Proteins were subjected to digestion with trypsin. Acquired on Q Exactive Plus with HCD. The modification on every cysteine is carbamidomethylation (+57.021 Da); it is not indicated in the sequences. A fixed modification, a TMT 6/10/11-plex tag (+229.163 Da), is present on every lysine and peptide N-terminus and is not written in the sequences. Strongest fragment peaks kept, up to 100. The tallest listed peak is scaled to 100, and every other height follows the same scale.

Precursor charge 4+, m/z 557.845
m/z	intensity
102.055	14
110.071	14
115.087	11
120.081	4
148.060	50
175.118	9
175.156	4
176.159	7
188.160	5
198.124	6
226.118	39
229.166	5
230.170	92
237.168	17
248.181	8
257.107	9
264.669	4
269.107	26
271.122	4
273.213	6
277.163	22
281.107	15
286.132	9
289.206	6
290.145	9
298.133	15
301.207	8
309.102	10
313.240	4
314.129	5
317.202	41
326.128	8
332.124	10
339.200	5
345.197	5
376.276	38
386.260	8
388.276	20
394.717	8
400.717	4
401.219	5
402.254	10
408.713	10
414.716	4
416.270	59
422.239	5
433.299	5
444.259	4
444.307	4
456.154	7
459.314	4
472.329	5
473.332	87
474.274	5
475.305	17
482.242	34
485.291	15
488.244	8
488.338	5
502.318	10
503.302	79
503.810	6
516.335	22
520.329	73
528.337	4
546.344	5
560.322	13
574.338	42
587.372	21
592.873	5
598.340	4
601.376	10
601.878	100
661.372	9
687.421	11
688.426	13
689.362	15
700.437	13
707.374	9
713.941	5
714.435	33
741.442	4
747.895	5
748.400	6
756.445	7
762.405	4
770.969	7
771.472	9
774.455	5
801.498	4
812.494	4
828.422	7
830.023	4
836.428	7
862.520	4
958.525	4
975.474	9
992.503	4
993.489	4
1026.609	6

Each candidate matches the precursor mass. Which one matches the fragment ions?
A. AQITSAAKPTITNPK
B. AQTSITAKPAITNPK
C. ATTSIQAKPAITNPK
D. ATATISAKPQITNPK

Best fit: D
Count of matched b and y ions: 9 for A, 10 for B, 12 for C and 16 for D.

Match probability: 85%
Runners-up: ATTAISAKPQITNPK, 15%
Assigned peaks, assuming the first:
b8++: 601.878
tag ion: 230.170
y2: 473.332
b4: 574.338
y1: 376.276
b10++: 714.435
int(SAK): 516.335
y3: 587.372
y2++: 237.168
y4: 688.426
b5: 687.421
b2: 402.254
y10++: 771.472
b1: 301.207
b11++: 770.969
b6-H2O: 756.445
y7: 1026.609
a1: 273.213
int(PQI): 339.200
b8-H2O++: 592.873
a4: 546.344
b6: 774.455
b12-H2O++: 812.494
y5: 801.498